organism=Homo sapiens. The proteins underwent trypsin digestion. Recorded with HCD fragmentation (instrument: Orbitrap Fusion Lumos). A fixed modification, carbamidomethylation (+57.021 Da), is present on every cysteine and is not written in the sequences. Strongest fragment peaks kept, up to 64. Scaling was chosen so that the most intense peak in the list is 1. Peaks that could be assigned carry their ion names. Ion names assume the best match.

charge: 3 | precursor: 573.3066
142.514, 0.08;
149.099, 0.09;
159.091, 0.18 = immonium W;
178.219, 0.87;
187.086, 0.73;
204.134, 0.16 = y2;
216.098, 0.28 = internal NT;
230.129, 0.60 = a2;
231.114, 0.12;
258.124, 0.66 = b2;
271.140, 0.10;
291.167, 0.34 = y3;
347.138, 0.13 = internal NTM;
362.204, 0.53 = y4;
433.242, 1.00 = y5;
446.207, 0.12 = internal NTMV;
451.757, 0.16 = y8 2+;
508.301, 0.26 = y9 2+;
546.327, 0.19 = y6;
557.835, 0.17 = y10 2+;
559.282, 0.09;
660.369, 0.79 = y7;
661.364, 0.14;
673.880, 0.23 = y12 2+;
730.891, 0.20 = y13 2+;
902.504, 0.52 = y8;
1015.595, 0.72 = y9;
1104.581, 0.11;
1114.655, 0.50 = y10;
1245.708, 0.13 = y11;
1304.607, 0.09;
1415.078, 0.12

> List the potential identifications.
AWNTMVLK(gg)NIAASGK
Probability correct: 0.99

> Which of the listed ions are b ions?
b2.

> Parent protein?
Glycogen phosphorylase, liver form (PYGL, P06737), residues 797 to 811.

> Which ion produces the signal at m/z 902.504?
m/z 902.504 represents y8, namely the last 8 residues (KNIAASGK), charge 1+.

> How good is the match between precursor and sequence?
Using the theoretical m/z of 573.3067, one obtains an error of -0.1 ppm.